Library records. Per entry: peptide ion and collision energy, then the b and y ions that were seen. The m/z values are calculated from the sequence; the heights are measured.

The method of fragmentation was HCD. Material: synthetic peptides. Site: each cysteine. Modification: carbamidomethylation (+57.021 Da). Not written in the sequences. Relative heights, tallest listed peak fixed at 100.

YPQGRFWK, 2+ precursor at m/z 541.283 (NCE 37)
(147.113;12) y1
(261.123;7) b2
(333.192;5) y2
(389.182;2) b3
(411.224;5) y6²⁺
(459.751;100) y7²⁺
(480.261;3) y3
(602.305;4) b5
(636.362;2) y4
(693.383;54) y5
(749.373;2) b6
(821.442;74) y6
(918.494;33) y7
(935.452;2) b7

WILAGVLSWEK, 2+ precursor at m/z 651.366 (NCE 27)
(147.113;1) y1
(276.155;1) y2
(300.171;39) b2
(413.255;10) b3
(462.235;3) y3
(484.292;4) b4
(501.785;1) y9²⁺
(549.267;6) y4
(640.382;2) b6
(662.351;8) y5
(761.419;3) y6
(818.441;29) y7
(889.478;39) y8
(1002.562;100) y9
(1115.646;8) y10

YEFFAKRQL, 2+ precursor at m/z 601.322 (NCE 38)
(132.102;3) y1
(260.160;2) y2
(293.113;98) b2
(308.200;8) y5²⁺
(381.735;18) y6²⁺
(416.262;22) y3
(440.182;8) b3
(455.269;16) y7²⁺
(519.790;5) y8²⁺
(544.357;36) y4
(615.394;96) y5
(762.462;94) y6
(909.531;100) y7
(1038.573;31) y8

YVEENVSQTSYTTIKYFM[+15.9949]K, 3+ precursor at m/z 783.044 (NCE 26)
(147.113;4) y1
(263.139;42) b2
(294.148;5) y2
(392.182;11) b3
(441.217;5) y3
(521.224;5) b4
(604.280;7) y4
(605.812;2) y9²⁺
(635.267;5) b5
(649.328;4) y10²⁺
(699.852;8) y11²⁺
(732.375;8) y5
(734.336;6) b6
(763.882;6) y12²⁺
(807.398;71) y13²⁺
(845.459;3) y6
(856.932;16) y14²⁺
(913.953;27) y15²⁺
(946.507;7) y7
(978.475;29) y16²⁺
(1042.996;100) y17²⁺
(1047.554;6) y8
(1092.530;10) y18²⁺
(1210.618;4) y9
(1297.650;5) y10
(1398.697;7) y11
(1526.756;2) y12
(1613.788;6) y13
(1615.749;1) b14

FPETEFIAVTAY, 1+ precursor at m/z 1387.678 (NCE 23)
(604.261;7) b5
(751.330;11) b6
(784.424;3) y7
(864.414;36) b7
(935.451;38) b8
(1034.519;100) b9
(1135.567;30) b10
(1206.604;39) b11

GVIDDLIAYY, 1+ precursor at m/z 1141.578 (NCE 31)
(157.097;9) b2
(270.181;27) b3
(345.145;24) y2
(385.208;42) b4
(500.235;100) b5
(613.319;95) b6
(726.403;18) b7
(797.440;13) b8
(960.504;3) b9

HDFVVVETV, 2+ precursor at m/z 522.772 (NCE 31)
(110.071;22) Imm-H
(118.086;29) y1
(219.134;55) y2
(253.093;25) b2
(299.653;2) b5²⁺
(348.177;2) y3
(349.187;3) b6²⁺
(400.162;26) b3
(499.230;59) b4
(598.298;100) b5
(697.367;49) b6
(826.409;29) b7
(927.457;3) b8

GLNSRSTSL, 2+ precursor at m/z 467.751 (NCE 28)
(132.102;17) y1
(171.113;20) b2
(219.134;19) y2
(285.156;2) b3
(382.698;3) y7²⁺
(439.241;1) y8²⁺
(528.289;4) b5
(563.315;5) y5
(615.321;4) b6
(650.347;24) y6
(716.369;18) b7
(764.390;100) y7
(803.401;20) b8